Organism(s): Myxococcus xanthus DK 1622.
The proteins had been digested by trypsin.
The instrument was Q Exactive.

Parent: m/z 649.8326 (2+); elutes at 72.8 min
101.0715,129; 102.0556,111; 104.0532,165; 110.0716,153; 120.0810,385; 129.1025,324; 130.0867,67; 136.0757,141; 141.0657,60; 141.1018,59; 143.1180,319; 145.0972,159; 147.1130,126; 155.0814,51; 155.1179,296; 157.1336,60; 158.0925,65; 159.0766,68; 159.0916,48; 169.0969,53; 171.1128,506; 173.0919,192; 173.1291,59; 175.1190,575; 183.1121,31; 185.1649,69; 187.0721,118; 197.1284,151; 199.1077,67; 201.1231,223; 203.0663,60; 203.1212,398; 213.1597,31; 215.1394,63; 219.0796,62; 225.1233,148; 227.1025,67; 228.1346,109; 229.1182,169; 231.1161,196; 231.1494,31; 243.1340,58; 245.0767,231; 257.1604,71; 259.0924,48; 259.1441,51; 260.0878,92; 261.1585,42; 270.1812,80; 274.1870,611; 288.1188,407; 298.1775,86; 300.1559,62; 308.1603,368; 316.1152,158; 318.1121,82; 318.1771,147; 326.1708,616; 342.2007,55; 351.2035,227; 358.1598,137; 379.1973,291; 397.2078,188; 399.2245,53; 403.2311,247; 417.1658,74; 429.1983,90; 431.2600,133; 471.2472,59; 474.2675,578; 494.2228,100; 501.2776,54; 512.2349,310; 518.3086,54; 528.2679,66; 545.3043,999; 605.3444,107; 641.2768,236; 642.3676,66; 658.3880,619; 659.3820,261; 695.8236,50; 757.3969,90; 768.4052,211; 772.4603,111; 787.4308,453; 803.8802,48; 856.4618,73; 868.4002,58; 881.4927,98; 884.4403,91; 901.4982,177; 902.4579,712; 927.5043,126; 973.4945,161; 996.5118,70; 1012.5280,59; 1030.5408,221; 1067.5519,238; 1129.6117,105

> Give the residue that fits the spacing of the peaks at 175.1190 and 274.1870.
The residue matching the gap of 99.0680 is valine (V), residue mass 99.0684.

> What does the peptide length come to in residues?
Residues: 12.

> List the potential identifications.
1) (-17.03)-QLTADELAAEVR [99%]

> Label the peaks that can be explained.
175.1190	y1 +R
274.1870	y2 +V
403.2311	y3 +E
474.2675	y4 +A
545.3043	y5 +A
658.3880	y6 +L
787.4308	y7 +E
902.4579	y8 +D
973.4945	y9 +A
225.1233	b2 +(-17.03)-QL
326.1708	b3 +T
397.2078	b4 +A
512.2349	b5 +D
641.2768	b6 +E
158.0925	y1-NH3
257.1604	y2-NH3
884.4403	y8-H2O
308.1603	b3-H2O
379.1973	b4-H2O
494.2228	b5-H2O
197.1284	a2
298.1775	a3
145.0972	TA-CO internal
155.0814	TA-H2O internal
159.0766	AD-CO internal
173.0919	TA internal
187.0721	AD internal
201.1231	EV-CO internal
215.1394	LT internal
229.1182	EV internal
243.1340	EL internal
245.0767	DE internal
288.1188	TAD internal
300.1559	AEV internal
316.1152	ADE internal
358.1598	DEL internal
429.1983	ADEL internal
101.0715	imm(Q)
102.0556	imm(E)
Further peaks fit a co-eluting peptide: VAVEEILDIGNK (2+), giving y1 147.1130, b2 171.1128, b3 270.1812, y3 318.1771, b4 399.2245, y4 431.2600, b5 528.2679, y7 772.4603, y8 901.4982, y9 1030.5408, y10 1129.6117